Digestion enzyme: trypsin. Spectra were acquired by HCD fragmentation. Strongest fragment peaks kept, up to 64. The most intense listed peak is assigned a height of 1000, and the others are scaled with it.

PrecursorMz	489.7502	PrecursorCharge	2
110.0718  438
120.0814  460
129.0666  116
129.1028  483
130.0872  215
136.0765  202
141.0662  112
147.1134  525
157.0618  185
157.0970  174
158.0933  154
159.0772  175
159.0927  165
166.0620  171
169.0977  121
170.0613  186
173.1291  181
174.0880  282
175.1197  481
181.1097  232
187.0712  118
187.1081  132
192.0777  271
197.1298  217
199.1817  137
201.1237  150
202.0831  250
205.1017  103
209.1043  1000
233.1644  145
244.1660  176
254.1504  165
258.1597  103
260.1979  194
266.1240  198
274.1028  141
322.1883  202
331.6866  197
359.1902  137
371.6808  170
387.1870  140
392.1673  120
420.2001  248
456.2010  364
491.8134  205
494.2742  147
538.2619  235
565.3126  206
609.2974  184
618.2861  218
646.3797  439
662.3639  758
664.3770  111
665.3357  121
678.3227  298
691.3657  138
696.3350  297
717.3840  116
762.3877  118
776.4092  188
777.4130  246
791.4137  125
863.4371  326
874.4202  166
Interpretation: NSMGSEILK
Posterior probability: 90%
Alternative assignments: none close
Mods: none
Elemental formula: C40H71N11O15S
Calculated monoisotopic mass: 977.4852 Da
Matched intensity: 16%
Bonds covered: 4 of 8
Explained peaks: y1 147.1134; y1-H2O 129.1028; y6 646.3797; a2 174.0880; b2 202.0831; y1-NH3 130.0872; y2 260.1979
Likely also present: ISNPAAFTR/2 at m/z 488.77, with y1 175.1197; b2 201.1237; y4 494.2742; y5 565.3126; y6 662.3639; y7 776.4092; y8 863.4371